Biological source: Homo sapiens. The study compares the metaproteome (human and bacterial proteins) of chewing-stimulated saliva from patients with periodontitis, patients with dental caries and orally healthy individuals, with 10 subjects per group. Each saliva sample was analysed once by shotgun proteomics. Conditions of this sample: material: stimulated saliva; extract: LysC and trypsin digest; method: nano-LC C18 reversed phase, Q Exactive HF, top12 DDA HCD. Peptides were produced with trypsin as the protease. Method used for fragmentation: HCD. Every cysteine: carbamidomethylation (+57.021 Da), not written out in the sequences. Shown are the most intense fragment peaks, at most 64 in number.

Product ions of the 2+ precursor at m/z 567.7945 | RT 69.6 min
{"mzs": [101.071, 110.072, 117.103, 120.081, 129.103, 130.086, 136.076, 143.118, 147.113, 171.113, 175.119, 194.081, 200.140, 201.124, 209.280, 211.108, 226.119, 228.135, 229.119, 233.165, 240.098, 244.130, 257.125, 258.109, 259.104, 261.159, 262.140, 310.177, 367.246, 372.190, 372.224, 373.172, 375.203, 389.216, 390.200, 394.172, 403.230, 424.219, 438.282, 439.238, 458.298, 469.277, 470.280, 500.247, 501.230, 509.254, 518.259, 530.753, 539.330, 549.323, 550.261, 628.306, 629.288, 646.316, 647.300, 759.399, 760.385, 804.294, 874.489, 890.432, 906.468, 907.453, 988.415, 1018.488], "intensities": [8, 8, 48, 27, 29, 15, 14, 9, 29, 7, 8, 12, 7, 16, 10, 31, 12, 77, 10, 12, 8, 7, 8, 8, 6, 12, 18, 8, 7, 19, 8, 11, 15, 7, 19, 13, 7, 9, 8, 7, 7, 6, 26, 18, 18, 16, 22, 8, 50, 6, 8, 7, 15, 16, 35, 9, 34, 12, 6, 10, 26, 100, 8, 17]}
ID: VQFLEQQN[Deamidated]K
ID confidence: 80%
Other candidates: VQFLEQQ[Deamidated]NK, probability 20%
The peaks do not settle the modification site.
Protein: Keratin, type II cytoskeletal 4 (KRT4, P19013)
Position in protein: 155-163
Species: Homo sapiens
Observed mass: 1133.574 Da
Peak annotations for the leading candidate: 101.07 [immonium Q], 120.08 [immonium F], 129.10 [y1-H2O], 130.09 [y1-NH3], 147.11 [y1], 200.14 [a2], 211.11 [b2-NH3], 228.14 [b2], 233.17 [int. FL-CO], 240.10 [int. EQ-H2O], 244.13 [y2-H2O], 257.13 [int. QQ], 258.11 [int. EQ], 261.16 [int. FL], 262.14 [y2], 372.19 [y3-H2O], 373.17 [y3-NH3], 375.20 [b3], 389.22 [int. QFL], 390.20 [y3], 470.28 [b4-H2O], 500.25 [y4-H2O], 501.23 [y4-NH3], 509.25 [y8-H2O 2+], 518.26 [y4], 629.29 [y5-H2O], 647.30 [y5], 760.39 [y6], 890.43 [y7-NH3], 907.45 [y7], 1018.49 [y8-NH3]